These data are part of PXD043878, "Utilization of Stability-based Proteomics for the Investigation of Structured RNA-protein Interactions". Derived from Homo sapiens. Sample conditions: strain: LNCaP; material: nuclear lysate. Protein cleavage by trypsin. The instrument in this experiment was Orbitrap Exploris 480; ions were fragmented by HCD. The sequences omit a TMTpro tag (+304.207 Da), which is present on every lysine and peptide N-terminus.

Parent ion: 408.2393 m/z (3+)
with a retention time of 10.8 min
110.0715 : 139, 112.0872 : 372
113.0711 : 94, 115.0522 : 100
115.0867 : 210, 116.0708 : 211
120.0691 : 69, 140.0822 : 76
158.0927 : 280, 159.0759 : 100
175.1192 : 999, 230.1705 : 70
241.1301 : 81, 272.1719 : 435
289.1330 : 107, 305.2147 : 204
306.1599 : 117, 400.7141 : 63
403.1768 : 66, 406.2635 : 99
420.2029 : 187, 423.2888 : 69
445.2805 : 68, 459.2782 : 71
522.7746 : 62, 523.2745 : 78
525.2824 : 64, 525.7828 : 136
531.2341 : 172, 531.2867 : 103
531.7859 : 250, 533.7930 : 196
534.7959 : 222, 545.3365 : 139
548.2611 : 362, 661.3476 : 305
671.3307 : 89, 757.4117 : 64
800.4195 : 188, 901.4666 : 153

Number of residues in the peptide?
7 residues long.

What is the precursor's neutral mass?
1221.696 Da, from (m/z − 1.00728) × 3.

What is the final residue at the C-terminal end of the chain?
R = arginine.

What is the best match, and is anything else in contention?
1) TRIQNMR: 0.99

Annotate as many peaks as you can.
175.1192 y1 | 306.1599 y2 | 420.2029 y3 | 548.2611 y4 | 661.3476 y5 | 406.2635 b1 | 459.2782 b5^2 | 158.0927 y1-17 | 289.1330 y2-17 | 403.1768 y3-17 | 531.2341 y4-17 | 800.4195 y6-17 | 400.7141 y6-17^2 | 545.3365 b2-17 | 112.0872 immonium R-17 | 305.2147 tag ion

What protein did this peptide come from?
Mitochondrial 2-oxoglutarate/malate carrier protein (SLC25A11, Q02978), residues 245 to 251.

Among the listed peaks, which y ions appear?
y1, y2, y3, y4 and y5.